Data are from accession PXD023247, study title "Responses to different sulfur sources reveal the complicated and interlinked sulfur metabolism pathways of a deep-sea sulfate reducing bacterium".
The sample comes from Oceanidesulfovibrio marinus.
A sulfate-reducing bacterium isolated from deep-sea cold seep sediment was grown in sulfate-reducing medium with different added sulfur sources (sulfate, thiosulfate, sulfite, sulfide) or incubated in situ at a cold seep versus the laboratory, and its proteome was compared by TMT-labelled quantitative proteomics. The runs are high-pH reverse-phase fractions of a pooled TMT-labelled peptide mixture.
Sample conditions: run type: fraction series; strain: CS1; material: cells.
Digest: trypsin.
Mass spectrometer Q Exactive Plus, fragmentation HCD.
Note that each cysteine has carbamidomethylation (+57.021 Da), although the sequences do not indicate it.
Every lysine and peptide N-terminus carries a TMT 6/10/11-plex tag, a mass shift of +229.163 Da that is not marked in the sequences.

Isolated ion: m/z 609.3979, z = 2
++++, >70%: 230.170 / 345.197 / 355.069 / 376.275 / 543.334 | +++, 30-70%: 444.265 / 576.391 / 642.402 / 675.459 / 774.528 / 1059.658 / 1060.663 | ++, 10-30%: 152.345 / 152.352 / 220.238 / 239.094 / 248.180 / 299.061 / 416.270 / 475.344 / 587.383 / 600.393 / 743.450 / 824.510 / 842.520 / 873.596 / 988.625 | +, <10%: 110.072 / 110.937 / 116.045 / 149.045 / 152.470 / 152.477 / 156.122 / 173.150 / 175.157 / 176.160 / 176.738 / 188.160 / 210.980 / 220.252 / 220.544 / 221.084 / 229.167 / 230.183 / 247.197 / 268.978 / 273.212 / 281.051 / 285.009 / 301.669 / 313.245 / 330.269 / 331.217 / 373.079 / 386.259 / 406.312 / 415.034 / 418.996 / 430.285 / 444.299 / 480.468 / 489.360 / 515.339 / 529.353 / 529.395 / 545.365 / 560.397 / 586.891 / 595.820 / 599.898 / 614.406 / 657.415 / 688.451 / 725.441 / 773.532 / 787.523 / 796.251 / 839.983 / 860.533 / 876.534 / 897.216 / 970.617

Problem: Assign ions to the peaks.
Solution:
whole tag: 230.17
b1: 345.20
y1: 376.28
a2: 416.27
b2: 444.27
y2: 475.34
a3: 515.34
b3: 543.33
y3: 576.39
precursor-H2O(2+): 600.39
a4: 614.41
b4: 642.40
y4: 675.46
b5-H2O: 725.44
b5: 743.45
y5: 774.53
b6-H2O: 824.51
b6: 842.52
y6: 873.60

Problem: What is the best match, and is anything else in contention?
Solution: DVVVTVK [near certain, 99%]

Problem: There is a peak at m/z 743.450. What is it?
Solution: At m/z 743.450: b5, corresponding to the first 5 residues (DVVVT), charge 1+.

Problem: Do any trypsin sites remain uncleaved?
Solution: Missed cleavages: none.